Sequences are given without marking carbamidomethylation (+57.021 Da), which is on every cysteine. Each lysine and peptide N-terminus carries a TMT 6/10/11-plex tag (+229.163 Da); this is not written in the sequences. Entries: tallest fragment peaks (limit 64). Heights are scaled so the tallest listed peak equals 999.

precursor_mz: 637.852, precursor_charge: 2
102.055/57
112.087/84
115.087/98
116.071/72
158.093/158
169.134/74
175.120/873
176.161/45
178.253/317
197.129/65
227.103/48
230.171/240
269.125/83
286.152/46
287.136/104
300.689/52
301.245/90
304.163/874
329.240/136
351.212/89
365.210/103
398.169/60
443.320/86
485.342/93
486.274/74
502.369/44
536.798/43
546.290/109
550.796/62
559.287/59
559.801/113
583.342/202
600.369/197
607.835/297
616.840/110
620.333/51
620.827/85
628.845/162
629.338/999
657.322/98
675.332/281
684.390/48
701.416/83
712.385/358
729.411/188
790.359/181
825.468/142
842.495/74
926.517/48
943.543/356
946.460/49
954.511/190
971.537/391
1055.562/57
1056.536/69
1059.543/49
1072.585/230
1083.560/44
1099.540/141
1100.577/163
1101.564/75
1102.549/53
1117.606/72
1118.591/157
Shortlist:
  VRDEIEER: 99%
PTMs: only the fixed ones | Explained intensity: 74% | Protein match: Arsenate reductase (arsC, B8G153) | Observed mass: 1273.689 Da | Residues whose order the peaks leave open: none
Identified fragments: {"102.055": "E immonium", "112.087": "R-NH3 immonium", "158.093": "y1-NH3", "175.120": "y1", "230.171": "tag ion", "286.152": "y2-H2O", "287.136": "y2-NH3", "301.245": "a1", "304.163": "y2", "329.240": "b1", "365.210": "b4²⁺", "485.342": "b2", "486.274": "b6²⁺", "546.290": "y4", "550.796": "b7²⁺", "583.342": "b3-NH3", "600.369": "b3", "628.845": "precursor-H2O²⁺", "629.338": "precursor-NH3²⁺", "657.322": "y5-H2O", "675.332": "y5", "701.416": "a4", "712.385": "b4-NH3", "729.411": "b4", "790.359": "y6", "825.468": "b5-NH3", "842.495": "b5", "943.543": "a6", "946.460": "y7", "954.511": "b6-NH3", "971.537": "b6", "1072.585": "a7", "1083.560": "b7-NH3", "1100.577": "b7"}

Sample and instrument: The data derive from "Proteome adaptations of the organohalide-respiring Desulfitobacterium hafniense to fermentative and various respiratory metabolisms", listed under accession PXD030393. This one is from Desulfitobacterium hafniense DCB-2. Conditions of this sample: strain: DCB-2; material: cells; extract: OFF-Gel peptide fraction; fraction: 02. Proteolysis was carried out with trypsin. The spectra come from Orbitrap Fusion Lumos, and fragmentation was by HCD.